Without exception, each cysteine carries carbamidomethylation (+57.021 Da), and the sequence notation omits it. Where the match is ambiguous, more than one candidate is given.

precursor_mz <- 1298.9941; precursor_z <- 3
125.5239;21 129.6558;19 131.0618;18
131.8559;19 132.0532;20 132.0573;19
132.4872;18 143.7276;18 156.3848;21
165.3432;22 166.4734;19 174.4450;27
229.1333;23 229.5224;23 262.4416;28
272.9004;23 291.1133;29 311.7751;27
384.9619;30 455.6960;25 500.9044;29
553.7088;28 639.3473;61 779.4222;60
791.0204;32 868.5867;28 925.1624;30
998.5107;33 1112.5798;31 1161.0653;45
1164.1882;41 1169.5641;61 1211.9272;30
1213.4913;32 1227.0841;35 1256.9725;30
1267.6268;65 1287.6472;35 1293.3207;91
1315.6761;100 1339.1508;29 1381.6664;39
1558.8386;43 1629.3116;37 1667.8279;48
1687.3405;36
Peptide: KGGPLADGIVITPSHNPPEDGGIKYNPPNGGPADTNVTK
Est. probability: 60%
Other candidates: other 40%
Annotated peaks: 1293.3207 precursor-17^3; 1267.6268 y13; 639.3473 b7; 1169.5641 y23^2; 779.4222 b16^2; 1161.0653 y23-17^2; 1381.6664 y14; 998.5107 b20^2

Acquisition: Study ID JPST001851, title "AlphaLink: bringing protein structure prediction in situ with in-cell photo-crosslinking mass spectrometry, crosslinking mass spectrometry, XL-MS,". The sample is from Escherichia coli. Photo-leucine labelled E. coli UV-crosslinked in cells; membrane enrichment, SDS-PAGE in-gel trypsin digestion, SCX then SEC fractionation; C18 nanoLC on Orbitrap Fusion Lumos, DDA, decision-tree HCD, Orbitrap MS2. Enzyme used for proteolysis: trypsin. Recorded on Orbitrap Fusion Lumos.